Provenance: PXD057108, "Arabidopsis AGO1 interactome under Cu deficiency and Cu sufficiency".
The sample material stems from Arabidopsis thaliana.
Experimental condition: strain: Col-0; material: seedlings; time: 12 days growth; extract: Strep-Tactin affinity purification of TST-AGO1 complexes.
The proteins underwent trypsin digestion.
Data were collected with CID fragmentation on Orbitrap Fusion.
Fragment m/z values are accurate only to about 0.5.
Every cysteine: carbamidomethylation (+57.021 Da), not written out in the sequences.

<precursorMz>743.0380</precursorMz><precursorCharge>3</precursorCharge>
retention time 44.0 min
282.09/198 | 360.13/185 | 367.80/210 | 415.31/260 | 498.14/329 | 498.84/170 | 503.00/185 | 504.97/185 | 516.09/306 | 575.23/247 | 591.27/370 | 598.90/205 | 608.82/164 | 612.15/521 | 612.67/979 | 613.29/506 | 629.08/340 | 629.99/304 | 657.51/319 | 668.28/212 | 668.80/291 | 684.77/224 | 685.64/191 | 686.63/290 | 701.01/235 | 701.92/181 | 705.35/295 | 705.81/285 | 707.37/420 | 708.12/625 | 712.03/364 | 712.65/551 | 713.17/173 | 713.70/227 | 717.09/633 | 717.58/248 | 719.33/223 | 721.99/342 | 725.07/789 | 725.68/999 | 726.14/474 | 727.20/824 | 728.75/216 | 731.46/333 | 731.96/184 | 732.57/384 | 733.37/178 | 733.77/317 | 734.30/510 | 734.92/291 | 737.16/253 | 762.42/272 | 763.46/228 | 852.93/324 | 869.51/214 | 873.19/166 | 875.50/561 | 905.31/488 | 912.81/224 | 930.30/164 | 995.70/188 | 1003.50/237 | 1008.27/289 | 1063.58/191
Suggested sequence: VIRDFMIQGGDFEKGN[Deamidated]GTGGK
ID confidence: 0.25
Fragment matches: 612.67 (y13²⁺) | 875.50 (b7) | 905.31 (b16²⁺) | 591.27 (y7) | 498.14 (y10²⁺) | 1008.27 (y19²⁺) | 762.42 (b6) | 737.16 (parent-H2O³⁺) | 1003.50 (b8) | 719.33 (y8) | 930.30 (y18²⁺)